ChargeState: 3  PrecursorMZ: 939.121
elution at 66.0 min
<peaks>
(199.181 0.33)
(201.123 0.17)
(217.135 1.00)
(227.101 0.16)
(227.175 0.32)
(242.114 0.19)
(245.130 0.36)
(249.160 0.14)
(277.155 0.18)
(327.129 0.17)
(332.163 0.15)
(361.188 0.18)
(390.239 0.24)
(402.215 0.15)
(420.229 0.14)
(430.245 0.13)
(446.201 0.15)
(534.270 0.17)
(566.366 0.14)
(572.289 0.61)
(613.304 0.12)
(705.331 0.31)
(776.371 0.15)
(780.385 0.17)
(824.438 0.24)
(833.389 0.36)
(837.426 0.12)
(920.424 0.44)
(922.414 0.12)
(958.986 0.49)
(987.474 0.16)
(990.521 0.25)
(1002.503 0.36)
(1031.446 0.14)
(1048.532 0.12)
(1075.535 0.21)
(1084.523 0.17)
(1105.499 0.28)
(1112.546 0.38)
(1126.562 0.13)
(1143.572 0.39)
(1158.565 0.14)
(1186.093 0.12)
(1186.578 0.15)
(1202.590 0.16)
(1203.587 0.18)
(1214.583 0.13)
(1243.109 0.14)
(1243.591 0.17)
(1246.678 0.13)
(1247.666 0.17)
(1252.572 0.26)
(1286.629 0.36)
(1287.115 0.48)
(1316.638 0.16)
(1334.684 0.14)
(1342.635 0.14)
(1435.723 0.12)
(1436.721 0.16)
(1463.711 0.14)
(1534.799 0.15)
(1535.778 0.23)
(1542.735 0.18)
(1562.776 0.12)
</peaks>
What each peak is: nothing assigned
ID: none found
Measured neutral mass: 2814.341 Da

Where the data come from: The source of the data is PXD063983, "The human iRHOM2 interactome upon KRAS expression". The sample derives from Homo sapiens. Conditions of this sample: material: cells (anti-HA immunoprecipitate); genotype: HA-iRhom2 wild type; treatment: KRAS G12V expression; medium: DMEM high glucose with 10% FBS; extract: anti-HA pull-down, on-bead tryptic digest. Proteolysis: trypsin. Instrument: Q Exactive (fragmentation by HCD).